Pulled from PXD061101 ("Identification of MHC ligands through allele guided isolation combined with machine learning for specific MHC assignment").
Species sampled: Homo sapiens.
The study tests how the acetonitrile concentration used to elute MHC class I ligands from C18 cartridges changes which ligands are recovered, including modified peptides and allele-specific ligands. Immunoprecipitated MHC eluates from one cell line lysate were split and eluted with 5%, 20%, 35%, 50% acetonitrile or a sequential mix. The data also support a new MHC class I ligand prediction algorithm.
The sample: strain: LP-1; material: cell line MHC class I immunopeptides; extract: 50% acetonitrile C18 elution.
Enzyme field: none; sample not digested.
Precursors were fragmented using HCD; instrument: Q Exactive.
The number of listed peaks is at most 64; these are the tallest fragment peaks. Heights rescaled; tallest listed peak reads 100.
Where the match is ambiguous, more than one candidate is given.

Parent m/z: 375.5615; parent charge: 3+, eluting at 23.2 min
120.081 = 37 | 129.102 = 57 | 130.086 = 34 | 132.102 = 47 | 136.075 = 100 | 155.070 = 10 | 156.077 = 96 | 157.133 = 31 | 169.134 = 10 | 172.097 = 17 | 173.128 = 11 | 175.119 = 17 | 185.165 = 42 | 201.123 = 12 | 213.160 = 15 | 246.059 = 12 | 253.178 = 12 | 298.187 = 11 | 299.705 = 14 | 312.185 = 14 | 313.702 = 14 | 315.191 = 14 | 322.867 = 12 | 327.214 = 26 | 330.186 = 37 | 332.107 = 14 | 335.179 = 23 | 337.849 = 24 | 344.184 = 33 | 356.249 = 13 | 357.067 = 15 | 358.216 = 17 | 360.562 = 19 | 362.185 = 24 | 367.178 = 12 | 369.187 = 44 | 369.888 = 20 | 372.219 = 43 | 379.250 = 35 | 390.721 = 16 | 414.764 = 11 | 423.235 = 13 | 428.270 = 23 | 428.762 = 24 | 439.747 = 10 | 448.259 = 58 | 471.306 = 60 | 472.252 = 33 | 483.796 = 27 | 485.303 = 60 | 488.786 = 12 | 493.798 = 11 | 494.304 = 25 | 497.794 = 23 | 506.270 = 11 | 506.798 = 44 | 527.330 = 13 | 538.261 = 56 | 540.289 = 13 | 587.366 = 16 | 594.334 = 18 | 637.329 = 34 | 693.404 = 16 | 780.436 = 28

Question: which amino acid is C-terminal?
H (histidine).

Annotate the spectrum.
m/z 136.08: immonium Y
m/z 156.08: y1
m/z 485.30: b8(2+)
m/z 372.22: b6(2+)
m/z 120.08: b2-NH3(2+)
m/z 327.21: b3
m/z 428.76: b7(2+)
m/z 369.89: precursor-NH3(3+)

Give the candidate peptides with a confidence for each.
#1 RVAPYRILH (confidence 90%)

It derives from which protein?
TBC1 domain family member 9B (TBC1D9B, Q66K14), residues 55 to 63.

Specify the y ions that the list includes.
y1.

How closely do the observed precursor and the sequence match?
The expected m/z is 375.5611, making the error +1.1 ppm.